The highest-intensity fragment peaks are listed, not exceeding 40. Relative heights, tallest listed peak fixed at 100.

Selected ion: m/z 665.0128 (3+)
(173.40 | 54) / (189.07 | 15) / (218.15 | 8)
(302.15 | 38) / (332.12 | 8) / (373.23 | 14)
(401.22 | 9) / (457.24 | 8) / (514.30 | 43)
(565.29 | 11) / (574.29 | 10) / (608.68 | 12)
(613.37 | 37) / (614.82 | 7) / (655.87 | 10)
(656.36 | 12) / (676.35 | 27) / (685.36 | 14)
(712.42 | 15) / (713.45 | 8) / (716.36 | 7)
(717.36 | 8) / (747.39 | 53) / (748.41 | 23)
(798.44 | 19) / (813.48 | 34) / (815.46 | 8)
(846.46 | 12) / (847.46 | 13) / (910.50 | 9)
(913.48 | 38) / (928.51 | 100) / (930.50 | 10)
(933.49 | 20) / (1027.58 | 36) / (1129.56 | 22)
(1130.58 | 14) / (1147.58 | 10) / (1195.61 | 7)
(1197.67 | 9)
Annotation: y2 218.15, y6 676.35, y7 747.39, y8 846.46, y9 933.49, b7 685.36, b8 798.44, b9 913.48, b9^2+ 457.24, b11 1147.58, b11^2+ 574.29, b11-18 1129.56, b11-18^2+ 565.29, b12-18^2+ 614.82, y8 13C 847.46
Match: RGLEATGLDFSVASLEQ[+0.9840]AK (very likely, 85%); something else (long shot, 15%)
PTMs: deamidation on Q17; Formula: C86H141N23O31; Matched intensity: 33%; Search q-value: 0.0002; Neutral mass: 1992.017 Da

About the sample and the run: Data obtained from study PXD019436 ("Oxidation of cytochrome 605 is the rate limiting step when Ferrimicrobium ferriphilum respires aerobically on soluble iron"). Taxon: Ferrimicrobium acidiphilum DSM 19497. Sample conditions: run type: fraction series; strain: DSM 19497; material: cells; fraction: basic reverse phase fraction 10. Protease for the digest: trypsin. The instrument was Orbitrap Fusion, and the fragmentation method was HCD.